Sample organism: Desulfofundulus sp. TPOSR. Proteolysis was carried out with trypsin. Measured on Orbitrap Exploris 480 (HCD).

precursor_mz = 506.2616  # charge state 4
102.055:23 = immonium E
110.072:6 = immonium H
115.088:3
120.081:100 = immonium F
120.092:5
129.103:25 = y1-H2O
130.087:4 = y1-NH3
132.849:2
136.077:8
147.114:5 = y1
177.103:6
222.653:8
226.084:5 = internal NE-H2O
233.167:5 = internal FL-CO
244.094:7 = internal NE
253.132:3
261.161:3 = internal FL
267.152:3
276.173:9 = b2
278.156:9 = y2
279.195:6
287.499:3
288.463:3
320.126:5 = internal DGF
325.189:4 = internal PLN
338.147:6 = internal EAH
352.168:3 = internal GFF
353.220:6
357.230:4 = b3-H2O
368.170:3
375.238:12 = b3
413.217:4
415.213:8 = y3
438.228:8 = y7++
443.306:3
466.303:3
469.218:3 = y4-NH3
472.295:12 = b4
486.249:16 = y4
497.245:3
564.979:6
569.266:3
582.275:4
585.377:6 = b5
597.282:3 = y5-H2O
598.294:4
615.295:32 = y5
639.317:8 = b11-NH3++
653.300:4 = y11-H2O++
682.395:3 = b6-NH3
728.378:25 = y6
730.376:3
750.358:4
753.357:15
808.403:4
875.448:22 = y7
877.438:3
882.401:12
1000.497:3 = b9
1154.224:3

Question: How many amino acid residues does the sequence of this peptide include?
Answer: Peptide length = 17 residues.

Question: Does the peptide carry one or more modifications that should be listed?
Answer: No, nothing to report.

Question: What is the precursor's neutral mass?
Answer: It is 2021.017 Da, since (m/z − 1.00728) × 4 gives that value.

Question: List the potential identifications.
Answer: FKVPLNEDGFFLEAHMK (high, 99%)

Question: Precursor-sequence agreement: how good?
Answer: Compared with the calculated m/z (506.2593), the error amounts to +4.6 ppm.